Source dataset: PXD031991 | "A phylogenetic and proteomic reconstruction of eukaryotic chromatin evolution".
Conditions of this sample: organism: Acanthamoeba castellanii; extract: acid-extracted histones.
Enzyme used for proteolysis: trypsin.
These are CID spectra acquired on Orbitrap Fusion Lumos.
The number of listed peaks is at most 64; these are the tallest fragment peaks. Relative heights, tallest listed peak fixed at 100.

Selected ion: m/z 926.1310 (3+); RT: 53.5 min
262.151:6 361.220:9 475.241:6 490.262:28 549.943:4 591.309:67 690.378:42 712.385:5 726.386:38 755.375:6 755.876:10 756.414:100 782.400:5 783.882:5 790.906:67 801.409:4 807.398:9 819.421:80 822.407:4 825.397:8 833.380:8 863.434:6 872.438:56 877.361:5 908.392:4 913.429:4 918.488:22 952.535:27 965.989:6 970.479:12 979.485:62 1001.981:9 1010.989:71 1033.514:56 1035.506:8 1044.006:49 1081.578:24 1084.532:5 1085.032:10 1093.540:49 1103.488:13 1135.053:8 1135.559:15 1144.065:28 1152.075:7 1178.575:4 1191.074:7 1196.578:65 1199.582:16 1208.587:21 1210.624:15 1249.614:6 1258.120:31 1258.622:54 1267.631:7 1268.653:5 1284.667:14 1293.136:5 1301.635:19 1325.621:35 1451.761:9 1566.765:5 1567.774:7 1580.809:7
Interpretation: no peptide assigned